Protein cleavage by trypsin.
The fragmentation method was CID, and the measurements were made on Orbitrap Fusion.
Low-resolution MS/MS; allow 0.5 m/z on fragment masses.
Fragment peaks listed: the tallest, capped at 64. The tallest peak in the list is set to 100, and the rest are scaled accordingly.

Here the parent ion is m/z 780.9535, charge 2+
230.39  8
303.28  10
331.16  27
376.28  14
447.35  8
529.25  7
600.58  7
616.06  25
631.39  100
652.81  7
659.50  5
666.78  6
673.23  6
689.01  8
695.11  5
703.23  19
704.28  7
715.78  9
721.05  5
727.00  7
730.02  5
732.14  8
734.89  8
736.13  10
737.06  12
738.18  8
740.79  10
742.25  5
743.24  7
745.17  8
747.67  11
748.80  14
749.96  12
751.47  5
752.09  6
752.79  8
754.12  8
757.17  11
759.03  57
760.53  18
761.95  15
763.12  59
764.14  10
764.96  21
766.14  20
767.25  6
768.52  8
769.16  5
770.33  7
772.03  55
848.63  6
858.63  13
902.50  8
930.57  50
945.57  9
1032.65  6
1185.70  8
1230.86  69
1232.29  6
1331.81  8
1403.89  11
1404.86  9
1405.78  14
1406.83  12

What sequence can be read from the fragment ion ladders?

From precursor m/z 780.9535 and charge 2+, the neutral mass comes to 1559.892 Da.

y series read C-terminus first; origin at water plus a proton (19.018):
y1 376.28: +357.26 = K(+229.16)
y2 447.35: +71.07 = A
y4 631.39: +184.04 = a gap consistent with A + L/I, or P + S
y6 858.63: +227.24 = a gap consistent with A + R, or L/I + N, or Q + V
y7 945.57: +86.94 = S
y8 1032.65: +87.08 = S
y10 1230.86: +198.21 = a gap consistent with P + T, or V + V
Step from the final y ion to the whole peptide (MH+): 330.04 = T with the terminal +229.16

Here is the b series, read from the N-terminus and starting from a proton (1.007):
b1 331.16: +330.15 = T with the terminal +229.16
b3 529.25: +198.09 = a gap consistent with P + T, or V + V
b5 703.23: +173.98 = tentatively S + S
b6 760.53: +57.30 = G
b? 930.57: +170.04 = a gap consistent with A + V, or G + L/I
b? 1185.70: +255.13 = a gap consistent with R + V
From the final b ion to the full peptide (MH+, water subtracted): 357.19 = K(+229.16)

Combined: [TMT6plex]-T<gap 198.09>SSG<gap 170.04><gap 184.04>AK[TMT6plex]. These steps give only the mass of each gap.

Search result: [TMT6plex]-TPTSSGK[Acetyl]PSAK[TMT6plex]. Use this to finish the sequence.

PT accounts for the 198.09 gap (calc. 198.100).
K[Acetyl] accounts for the 170.04 gap (calc. 170.106).
PS accounts for the 184.04 gap (calc. 184.085).
Total: 1559.892 Da calculated, 1559.892 Da from the precursor.

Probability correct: 99%
Assignments: 631.39 [y4], 1230.86 [y10], 772.03 [parent-H2O 2+], 930.57 [b7], 331.16 [b1], 616.06 [y10 2+ or b4], 703.23 [b5], 760.53 [b6], 376.28 [y1], 858.63 [y6], 303.28 [a1], 945.57 [y7], 447.35 [y2], 902.50 [a7], 1185.70 [b10], 704.28 [b5 13C], 529.25 [b3], 1032.65 [y8], 742.25 [b6-H2O]